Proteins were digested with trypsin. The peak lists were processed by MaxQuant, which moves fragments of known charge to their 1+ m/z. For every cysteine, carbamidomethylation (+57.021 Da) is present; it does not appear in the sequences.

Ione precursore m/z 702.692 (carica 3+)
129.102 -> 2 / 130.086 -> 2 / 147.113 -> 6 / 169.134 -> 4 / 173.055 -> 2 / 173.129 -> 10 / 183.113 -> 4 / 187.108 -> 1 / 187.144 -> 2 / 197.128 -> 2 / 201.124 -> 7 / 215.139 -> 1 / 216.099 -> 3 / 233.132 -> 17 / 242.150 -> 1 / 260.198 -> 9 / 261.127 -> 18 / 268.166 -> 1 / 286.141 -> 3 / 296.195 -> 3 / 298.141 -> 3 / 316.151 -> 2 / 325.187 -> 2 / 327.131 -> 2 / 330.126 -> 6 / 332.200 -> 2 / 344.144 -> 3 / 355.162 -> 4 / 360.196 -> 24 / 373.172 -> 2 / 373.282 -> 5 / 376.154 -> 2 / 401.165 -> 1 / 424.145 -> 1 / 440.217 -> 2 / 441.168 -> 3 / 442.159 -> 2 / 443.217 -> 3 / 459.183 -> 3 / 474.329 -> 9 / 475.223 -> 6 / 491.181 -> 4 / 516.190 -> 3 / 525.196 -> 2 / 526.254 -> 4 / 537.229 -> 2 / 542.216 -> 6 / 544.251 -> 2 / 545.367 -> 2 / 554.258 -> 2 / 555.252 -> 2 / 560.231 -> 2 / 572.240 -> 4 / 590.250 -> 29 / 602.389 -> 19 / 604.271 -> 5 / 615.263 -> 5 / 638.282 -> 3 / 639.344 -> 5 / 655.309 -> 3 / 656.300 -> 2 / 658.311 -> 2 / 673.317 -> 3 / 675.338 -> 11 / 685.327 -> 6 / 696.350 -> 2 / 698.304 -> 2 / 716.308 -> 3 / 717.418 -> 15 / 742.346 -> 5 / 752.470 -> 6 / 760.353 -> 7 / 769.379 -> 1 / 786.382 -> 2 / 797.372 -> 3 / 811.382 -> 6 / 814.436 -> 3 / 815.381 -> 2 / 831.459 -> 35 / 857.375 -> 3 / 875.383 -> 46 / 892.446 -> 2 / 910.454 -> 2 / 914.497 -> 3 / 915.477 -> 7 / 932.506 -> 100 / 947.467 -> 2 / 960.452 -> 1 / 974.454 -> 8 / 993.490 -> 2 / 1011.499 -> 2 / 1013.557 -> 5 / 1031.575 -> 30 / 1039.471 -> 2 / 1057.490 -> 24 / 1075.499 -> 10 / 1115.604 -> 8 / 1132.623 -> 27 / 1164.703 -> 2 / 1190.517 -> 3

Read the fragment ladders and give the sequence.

The neutral mass calculated from the precursor m/z 702.692 and charge 3+ is 2105.054 Da.

Beginning at water plus a proton (19.018), read the y ions from the C-terminus:
y1 147.113: +128.095 = K
y2 260.198: +113.085 = L/I
y3 373.282: +113.084 = L/I
y4 474.329: +101.047 = T
y5 545.367: +71.038 = A
y6 602.389: +57.022 = G
y7 717.418: +115.029 = D
y8 831.459: +114.041 = N
y9 932.506: +101.047 = T
y10 1031.575: +99.069 = V
y11 1132.623: +101.048 = T
Spacing between the final y ion and MH+: 973.44 = residues left unassigned

The b ladder begins at 1.007 (a proton) and is read from the N-terminus:
b2 261.127: +260.120 = a gap, perhaps L/I + M(+15.99), or P + Y
b3 360.196: +99.069 = V
b4 475.223: +115.027 = D
b5 590.250: +115.027 = D
b7 760.353: +170.103 = a gap, perhaps A + V, or G + L/I
b8 875.383: +115.030 = D
b9 974.454: +99.071 = V
b10 1075.499: +101.045 = T

Reading, N- to C-terminus: [260.120 Da]VDD[170.103 Da]DVTVTNDGATLLK (unresolved stretches are given as masses). L stands for leucine or isoleucine, which have the same mass.

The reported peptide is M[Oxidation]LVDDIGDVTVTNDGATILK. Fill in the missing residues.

260.120 = M[Oxidation]L (calculated 260.119)
170.103 = IG (calculated 170.106)
The peptide's calculated mass is 2105.056 Da.

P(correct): 99%
Assignments: y9 at 932.51, b8 at 875.38, y8 at 831.46, y10 at 1031.58, b5 at 590.25, y11 at 1132.62, b10-H2O at 1057.49, b3 at 360.20, y6 at 602.39, b2 at 261.13, a2 at 233.13, y7 at 717.42, internal VT-CO at 173.13, b10 at 1075.50, y4 at 474.33, y2 at 260.20, b9 at 974.45, y11-NH3 at 1115.60, internal VT at 201.12, y9-NH3 at 915.48, b7 at 760.35, y1 at 147.11, b4 at 475.22, b8-CH4SO at 811.38, b6-H2O at 685.33, y3 at 373.28, b7-H2O at 742.35, y10-H2O at 1013.56, b5-H2O at 572.24, internal VT-H2O at 183.11, b5-CH4SO at 526.25, b8-H2O at 857.38, b3-CH4SO at 296.20, y9-H2O at 914.50, internal DDI at 344.14, internal DVT-H2O at 298.14, internal TN at 216.10, internal DIG at 286.14, y8-NH3 at 814.44, internal LVDD at 443.22, y1-NH3 at 130.09, y3++ at 187.14, b10-CH4SO at 1011.50, a3 at 332.20, internal GDVT at 373.17, y1-H2O at 129.10, internal GD at 173.06, b2-CH4SO at 197.13, y5 at 545.37, internal DVT at 316.15, b9-CH4SO at 910.45, internal DDIG at 401.17, internal TI at 215.14